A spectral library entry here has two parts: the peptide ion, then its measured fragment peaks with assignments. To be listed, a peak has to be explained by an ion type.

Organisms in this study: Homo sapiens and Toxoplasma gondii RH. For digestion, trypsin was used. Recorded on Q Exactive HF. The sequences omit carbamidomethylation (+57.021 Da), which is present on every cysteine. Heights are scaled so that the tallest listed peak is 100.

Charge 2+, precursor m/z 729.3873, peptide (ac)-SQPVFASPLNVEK
120.081	5	Imm-F
147.113	5	y1
240.099	10	b2-H2O
325.188	7	internal QPV
454.230	8	b4
472.242	6	y4-NH3
489.269	5	y4
699.408	50	y6
786.440	39	y7
857.472	48	y8
1004.544	100	y9
1103.610	20	y10
1200.649	49	y11
Confidence: almost certain, 99%

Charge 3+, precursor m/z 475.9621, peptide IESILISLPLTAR
158.092	3	y1-NH3
175.119	12	y1
215.139	2	a2
243.134	3	b2
246.153	3	y2
312.156	6	b3-H2O
330.169	5	b3
347.202	9	y3
425.244	4	b4-H2O
443.253	7	b4
460.290	16	y4
557.341	100	y5
757.458	15	y7
Confidence: almost certain, 99%

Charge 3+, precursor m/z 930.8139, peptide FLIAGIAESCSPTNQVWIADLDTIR
159.092	1	Imm-W
175.119	1	y1
233.166	2	a2
261.160	3	b2
374.246	1	b3
389.253	1	y3
441.207	4	internal PTNQ
474.311	1	a5
502.305	3	b5
587.391	1	a6
615.389	3	b6
617.360	13	y5
732.384	9	y6
803.427	33	y7
916.505	32	y8
1102.590	100	y9
1201.663	31	y10
Confidence: almost certain, 99%